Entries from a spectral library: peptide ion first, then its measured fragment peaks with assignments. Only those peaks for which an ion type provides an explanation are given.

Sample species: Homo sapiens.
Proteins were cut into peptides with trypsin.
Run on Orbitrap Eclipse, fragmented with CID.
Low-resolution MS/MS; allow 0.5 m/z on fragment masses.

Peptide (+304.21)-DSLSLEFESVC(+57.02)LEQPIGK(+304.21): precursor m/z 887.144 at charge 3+
451.29   0.17 y_1
452.34   0.05 y_1 M+1
508.37   0.24 y_2
621.43   0.04 y_3
624.89   0.05 y_8²⁺
647.93   0.05 b_9-H2O²⁺
697.51   0.34 b_10-H2O²⁺
700.44   0.06 y_4-H2O
706.51   0.09 b_10²⁺
718.49   1.00 y_4
719.41   0.32 y_4 M+1
786.31   0.09 b_11²⁺
820.48   0.09 b_5
829.51   0.06 y_5-NH3
846.51   0.17 y_5
907.53   0.16 b_13²⁺
949.53   0.12 b_6
950.53   0.07 b_6 M+1
971.62   0.08 b_14²⁺
975.57   0.12 y_6
1020.62   0.06 y_15²⁺
1076.72   0.09 b_16²⁺
1096.54   0.09 b_7
1105.27   0.11 b_17²⁺
1225.64   0.13 b_8
1226.60   0.08 b_8 M+1
1248.66   0.07 y_8
1393.73   0.06 b_10-H2O
1394.76   0.06 b_10-H2O M+1
1411.72   0.32 b_10
1412.74   0.15 b_10 M+1
Est. probability: 0.99